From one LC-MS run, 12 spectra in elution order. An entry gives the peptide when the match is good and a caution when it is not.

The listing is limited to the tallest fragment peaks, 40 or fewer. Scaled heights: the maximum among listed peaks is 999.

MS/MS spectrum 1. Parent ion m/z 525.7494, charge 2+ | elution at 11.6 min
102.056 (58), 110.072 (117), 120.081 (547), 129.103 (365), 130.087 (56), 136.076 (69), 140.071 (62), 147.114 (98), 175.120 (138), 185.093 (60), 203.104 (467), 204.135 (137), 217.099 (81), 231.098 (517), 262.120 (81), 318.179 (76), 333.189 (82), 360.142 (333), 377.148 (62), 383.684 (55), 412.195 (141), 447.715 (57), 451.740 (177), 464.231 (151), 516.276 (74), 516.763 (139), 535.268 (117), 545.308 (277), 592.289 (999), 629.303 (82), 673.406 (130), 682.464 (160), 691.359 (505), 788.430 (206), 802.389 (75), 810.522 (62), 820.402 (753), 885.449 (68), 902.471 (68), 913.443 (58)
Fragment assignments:
imm. E	102.056
y1	175.120
a2	203.104
b2	231.098
y3	333.189
b3	360.142
y4	464.231
y5	535.268
y6	592.289
y7	691.359
y8-H2O	802.389
y8	820.402
What it could be:
1. TEEVGAMASR - 0.99
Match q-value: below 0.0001

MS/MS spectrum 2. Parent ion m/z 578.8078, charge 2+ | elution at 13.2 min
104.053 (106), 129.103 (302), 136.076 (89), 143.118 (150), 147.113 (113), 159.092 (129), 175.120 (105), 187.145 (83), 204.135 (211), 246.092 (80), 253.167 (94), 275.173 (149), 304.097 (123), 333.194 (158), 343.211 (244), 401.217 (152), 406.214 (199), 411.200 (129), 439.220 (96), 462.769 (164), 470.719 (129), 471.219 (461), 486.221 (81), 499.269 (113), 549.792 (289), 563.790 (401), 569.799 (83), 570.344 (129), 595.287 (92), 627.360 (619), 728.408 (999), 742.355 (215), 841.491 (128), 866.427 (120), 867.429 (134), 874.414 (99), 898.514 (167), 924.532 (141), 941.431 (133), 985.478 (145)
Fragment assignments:
y1	175.120
y3	343.211
b6-H2O	411.200
p-H2O++	569.799
y7	627.360
y8	728.408
y9	841.491
y10	898.514
What it could be:
1. GGGSGLTGGAVPAR - 0.99
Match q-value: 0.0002

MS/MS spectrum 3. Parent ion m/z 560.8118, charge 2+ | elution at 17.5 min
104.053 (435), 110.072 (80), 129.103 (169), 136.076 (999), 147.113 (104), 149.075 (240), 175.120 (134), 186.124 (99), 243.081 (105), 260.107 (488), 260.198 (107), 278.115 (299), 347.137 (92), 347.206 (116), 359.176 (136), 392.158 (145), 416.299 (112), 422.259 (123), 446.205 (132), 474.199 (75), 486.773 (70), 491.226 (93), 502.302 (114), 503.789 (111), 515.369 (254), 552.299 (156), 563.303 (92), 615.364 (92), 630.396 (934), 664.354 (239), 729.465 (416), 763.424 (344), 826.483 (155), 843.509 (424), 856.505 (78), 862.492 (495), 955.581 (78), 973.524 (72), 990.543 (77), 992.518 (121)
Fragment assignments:
y1-H2O	129.103
imm. Y	136.076
y1	147.113
b3-H2O	260.107
b3	278.115
b4	392.158
y3	416.299
y7++	422.259
b5-NH3	474.199
b5	491.226
y8++	503.789
y4	515.369
p-NH3++	552.299
y5	630.396
y6	729.465
y7-NH3	826.483
y7	843.509
What it could be:
1. GGYNVDVLRK - 0.99
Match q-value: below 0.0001

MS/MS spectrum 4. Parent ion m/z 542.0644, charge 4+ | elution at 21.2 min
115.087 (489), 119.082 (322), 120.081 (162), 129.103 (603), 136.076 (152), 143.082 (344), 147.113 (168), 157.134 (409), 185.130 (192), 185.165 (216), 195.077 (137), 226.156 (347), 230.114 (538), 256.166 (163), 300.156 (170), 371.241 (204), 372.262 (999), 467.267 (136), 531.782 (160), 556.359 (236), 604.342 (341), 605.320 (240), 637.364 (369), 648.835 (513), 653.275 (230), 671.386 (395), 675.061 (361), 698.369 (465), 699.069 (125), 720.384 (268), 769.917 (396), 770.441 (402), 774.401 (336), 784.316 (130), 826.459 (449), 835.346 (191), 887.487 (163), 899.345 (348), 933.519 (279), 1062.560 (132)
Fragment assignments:
a2	115.087
y1-H2O	129.103
b2	143.082
y1	147.113
b3	256.166
y3	372.262
y17+++	604.342
y18+++	637.364
y19+++	675.061
y7	774.401
y8	887.487
What it could be:
1. AALVLRGPGLSDKITDADPKK - 0.90
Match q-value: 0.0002
Another precursor seems to contribute: TQVSFEYVDGKPVR/3 at m/z 542.29, with b2 230.114, y3 371.241, y5 556.359, y6 671.386, y8 933.519, y9 1062.560

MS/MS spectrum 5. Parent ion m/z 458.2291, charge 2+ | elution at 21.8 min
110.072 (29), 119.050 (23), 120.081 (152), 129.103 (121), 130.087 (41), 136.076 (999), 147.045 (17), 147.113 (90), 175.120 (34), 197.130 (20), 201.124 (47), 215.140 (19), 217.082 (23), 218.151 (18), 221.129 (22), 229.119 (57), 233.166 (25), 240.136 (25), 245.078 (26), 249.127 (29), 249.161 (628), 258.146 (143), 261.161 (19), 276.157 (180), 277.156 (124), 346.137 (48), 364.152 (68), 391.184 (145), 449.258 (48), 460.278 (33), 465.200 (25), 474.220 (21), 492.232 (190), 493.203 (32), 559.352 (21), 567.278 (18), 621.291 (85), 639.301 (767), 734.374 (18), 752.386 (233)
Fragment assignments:
imm. F	120.081
y1-H2O	129.103
y1-NH3	130.087
imm. Y	136.076
y1	147.113
internal-TD	217.082
internal-FT-CO	221.129
internal-LF-CO	233.166
internal-DE	245.078
internal-FT	249.127
a2	249.161
y2-H2O	258.146
internal-LF	261.161
y2	276.157
b2	277.156
internal-FTD	364.152
y3	391.184
y4-H2O	474.220
y4	492.232
y5-H2O	621.291
y5	639.301
y6-H2O	734.374
y6	752.386
What it could be:
1. YLFTDEK - 0.99
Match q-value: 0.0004

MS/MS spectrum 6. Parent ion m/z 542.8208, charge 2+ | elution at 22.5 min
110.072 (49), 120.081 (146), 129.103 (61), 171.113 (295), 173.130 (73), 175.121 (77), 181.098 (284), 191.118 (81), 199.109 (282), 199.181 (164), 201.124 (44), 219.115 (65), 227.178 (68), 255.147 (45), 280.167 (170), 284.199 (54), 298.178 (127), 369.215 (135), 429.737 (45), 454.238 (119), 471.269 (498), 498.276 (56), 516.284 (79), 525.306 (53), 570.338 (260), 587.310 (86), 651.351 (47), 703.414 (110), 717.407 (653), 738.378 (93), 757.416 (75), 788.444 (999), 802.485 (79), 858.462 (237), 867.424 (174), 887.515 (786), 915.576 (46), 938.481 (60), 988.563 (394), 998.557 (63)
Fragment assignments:
imm. H	110.072
imm. F	120.081
y1	175.121
a2	199.181
b2	227.178
y7++	429.737
y4	587.310
y6	757.416
y7	858.462
What it could be:
1. ILTGIFHQR - 0.90
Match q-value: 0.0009

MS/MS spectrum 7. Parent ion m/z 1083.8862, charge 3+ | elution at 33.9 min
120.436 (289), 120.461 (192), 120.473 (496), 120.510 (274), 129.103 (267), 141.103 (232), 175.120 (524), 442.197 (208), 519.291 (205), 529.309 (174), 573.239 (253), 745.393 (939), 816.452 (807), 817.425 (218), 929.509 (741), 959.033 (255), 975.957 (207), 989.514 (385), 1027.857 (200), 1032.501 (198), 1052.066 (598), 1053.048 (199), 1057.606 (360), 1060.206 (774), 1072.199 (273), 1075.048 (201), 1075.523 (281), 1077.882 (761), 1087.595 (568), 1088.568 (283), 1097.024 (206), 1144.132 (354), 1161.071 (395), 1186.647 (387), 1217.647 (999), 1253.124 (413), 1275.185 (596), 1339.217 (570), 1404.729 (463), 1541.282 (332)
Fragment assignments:
a2	141.103
y1	175.120
b5	442.197
y4	519.291
y9++	529.309
b6	573.239
y6	745.393
y8	929.509
y16++	959.033
b18++	975.957
y26+++	989.514
y27+++	1027.857
b19++	1032.501
y18++	1052.066
y9	1057.606
y28+++	1060.206
p-H2O+++	1077.882
y19++	1087.595
b20++	1097.024
y20++	1144.132
b21++	1161.071
y10	1186.647
y21++	1217.647
b23++	1253.124
y22++	1275.185
y23++	1339.217
y24++	1404.729
y27++	1541.282
What it could be:
1. APDGTMQDFLAGENRYALLEKIAPEESKR - 0.99
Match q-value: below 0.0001

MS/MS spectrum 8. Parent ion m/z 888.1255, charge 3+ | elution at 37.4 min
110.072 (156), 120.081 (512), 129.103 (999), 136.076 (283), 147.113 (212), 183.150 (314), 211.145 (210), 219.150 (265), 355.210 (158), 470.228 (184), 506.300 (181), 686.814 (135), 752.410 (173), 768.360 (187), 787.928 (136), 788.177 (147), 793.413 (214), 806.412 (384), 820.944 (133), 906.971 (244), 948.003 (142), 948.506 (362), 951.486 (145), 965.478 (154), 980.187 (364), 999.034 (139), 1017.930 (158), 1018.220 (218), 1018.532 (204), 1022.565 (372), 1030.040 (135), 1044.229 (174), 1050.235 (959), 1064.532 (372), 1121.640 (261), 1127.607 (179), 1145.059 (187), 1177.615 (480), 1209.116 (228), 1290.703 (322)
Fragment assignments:
imm. F	120.081
y1-H2O	129.103
imm. Y	136.076
y1	147.113
a2	219.150
b6	768.360
y18++	948.003
y10	1022.565
y11	1121.640
What it could be:
1. FVKDDYPDIYDAVVGLNKAAYTGK - 0.60

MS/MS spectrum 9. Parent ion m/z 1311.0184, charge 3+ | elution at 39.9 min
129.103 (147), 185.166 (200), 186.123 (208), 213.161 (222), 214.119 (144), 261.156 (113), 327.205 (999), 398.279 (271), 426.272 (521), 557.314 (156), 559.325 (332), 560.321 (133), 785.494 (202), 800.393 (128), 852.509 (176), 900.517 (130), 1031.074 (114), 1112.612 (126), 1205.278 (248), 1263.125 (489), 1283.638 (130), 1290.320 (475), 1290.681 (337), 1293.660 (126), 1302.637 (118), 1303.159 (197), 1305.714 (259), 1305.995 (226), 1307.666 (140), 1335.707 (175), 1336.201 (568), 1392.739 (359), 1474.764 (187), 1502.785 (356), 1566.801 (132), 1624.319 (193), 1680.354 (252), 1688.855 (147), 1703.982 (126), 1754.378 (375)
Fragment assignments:
y1-H2O	129.103
a2	185.166
b2	213.161
y2	261.156
b3	327.205
a4	398.279
b4	426.272
b5	557.314
y5	559.325
y7	785.494
b7	800.393
y8	900.517
y24++	1335.707
What it could be:
1. VLNVMQDQGYIGNFEYIEDGKAGVYKVDLIGQINK - 0.90
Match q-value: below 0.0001

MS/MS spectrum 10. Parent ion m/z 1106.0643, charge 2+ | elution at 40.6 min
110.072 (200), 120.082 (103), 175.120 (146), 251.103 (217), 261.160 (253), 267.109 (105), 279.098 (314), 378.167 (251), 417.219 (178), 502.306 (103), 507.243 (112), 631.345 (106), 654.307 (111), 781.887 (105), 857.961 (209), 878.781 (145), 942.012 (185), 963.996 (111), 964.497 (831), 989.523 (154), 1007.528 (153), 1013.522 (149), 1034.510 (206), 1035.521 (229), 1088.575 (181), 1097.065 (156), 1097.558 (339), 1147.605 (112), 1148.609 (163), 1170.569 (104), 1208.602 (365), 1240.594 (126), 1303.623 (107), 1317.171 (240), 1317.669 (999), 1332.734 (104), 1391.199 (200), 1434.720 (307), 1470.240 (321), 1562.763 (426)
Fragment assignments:
imm. F	120.082
b2	261.160
y5	507.243
b6-H2O	631.345
y6	654.307
y16++	781.887
p-H2O++	1097.065
p-NH3++	1097.558
y12	1208.602
y16	1562.763
What it could be:
1. LFVTSTPAGEPAAMALFGTDSK - 0.60

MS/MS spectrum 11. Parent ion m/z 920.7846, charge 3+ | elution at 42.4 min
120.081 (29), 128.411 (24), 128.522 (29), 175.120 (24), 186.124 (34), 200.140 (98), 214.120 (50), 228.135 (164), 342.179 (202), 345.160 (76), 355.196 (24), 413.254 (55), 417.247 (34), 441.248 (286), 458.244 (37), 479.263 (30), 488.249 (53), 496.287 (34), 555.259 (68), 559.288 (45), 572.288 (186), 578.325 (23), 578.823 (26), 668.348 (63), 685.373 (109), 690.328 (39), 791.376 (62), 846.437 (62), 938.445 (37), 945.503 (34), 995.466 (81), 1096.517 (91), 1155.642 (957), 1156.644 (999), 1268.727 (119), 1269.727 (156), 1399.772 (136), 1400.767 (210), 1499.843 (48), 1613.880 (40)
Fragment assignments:
imm. F	120.081
y1	175.120
y4	488.249
y5	559.288
y6	690.328
y7	791.376
y8	938.445
y9	995.466
y10	1096.517
What it could be:
1. FSPAFDTSLDKVDAAVTGFTMAPESR - 0.90
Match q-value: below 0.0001
Another precursor seems to contribute: NINVMIPLVTNVDEIR/2 at m/z 920.51, with b2 228.135, b3 342.179, y3 417.247, b4 441.248, b5 572.288, b6 685.373, y7 846.437, y8 945.503, y10 1155.642, y11 1268.727, y12 1399.772

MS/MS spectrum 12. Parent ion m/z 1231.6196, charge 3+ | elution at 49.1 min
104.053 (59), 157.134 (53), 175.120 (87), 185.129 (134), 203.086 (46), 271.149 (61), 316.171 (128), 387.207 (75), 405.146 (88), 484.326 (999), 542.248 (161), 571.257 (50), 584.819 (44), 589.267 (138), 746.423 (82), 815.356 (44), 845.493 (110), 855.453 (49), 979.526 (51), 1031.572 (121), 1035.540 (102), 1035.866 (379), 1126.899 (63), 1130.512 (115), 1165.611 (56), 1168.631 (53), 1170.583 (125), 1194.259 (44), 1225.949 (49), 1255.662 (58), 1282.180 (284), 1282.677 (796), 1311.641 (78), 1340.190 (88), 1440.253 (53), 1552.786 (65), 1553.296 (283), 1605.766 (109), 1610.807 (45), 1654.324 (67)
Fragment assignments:
imm. M	104.053
a2	157.134
y1	175.120
b2	185.129
internal-AM	203.086
b3	316.171
b4	387.207
internal-MASD	405.146
y4	484.326
internal-PESLD	542.248
b6-H2O	571.257
y9++	584.819
b6	589.267
y6	746.423
b8	815.356
y7	845.493
y8	1031.572
b11	1130.512
y9	1168.631
p-NH3+++	1225.949
y10	1255.662
y22++	1282.180
y22++ isotope	1282.677
y27++	1552.786
What it could be:
1. IAMASDPESLDPHMQLSGPILAYSHWVFDPLVR - 0.90
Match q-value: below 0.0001

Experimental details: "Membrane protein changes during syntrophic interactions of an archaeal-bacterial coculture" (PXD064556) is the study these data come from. The study covers Nitratidesulfovibrio vulgaris str. Hildenborough and Methanococcus maripaludis S2. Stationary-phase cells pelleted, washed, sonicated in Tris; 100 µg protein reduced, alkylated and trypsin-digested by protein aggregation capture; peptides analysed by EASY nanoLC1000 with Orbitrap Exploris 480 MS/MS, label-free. Sample conditions: material: whole cells; medium: CCMA medium, anaerobic, 37 °C; time: stationary phase. The protease here was trypsin. The peptide ions were fragmented by HCD; the mass spectrometer was Orbitrap Exploris 480.